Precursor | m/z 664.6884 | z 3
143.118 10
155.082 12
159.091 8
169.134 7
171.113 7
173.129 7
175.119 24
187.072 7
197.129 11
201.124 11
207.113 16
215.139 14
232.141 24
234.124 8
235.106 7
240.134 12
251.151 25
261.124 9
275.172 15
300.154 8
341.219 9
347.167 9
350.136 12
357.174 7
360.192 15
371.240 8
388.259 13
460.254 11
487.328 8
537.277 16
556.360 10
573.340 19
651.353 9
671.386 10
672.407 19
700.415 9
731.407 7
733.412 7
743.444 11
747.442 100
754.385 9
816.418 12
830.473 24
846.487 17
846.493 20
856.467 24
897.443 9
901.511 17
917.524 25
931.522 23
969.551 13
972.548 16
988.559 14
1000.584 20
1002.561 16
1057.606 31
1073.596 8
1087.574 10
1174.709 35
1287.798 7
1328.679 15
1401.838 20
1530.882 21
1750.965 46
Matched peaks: 201.124 y2-NH3, 240.134 b3-H2O, 275.172 y3, 341.219 VIGA internal, 360.192 VPY internal, 388.259 y4, 487.328 y5, 747.442 y7, 1000.584 y10, 1057.606 y11
Plausible peptides:
1) GSLSGTLATM[Oxidation]GPGVPYVIGAK [very likely, 90%]
Modifications: oxidation on M10 | Molecular formula: C88H146N22O28S | Mass error: +1.8 ppm | Bond coverage: 6 of 20 | Organism: Streptomyces rimosus | Observed mass: 1991.043 Da

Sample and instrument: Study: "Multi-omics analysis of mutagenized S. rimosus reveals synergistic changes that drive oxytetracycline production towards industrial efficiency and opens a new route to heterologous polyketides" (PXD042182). Species sampled: Streptomyces rimosus subsp. rimosus. Experimental condition: material: cells. Digest: trypsin. The peptides were measured on Q Exactive HF. Fragment peaks have been charge-reduced to 1+ wherever their charge could be determined.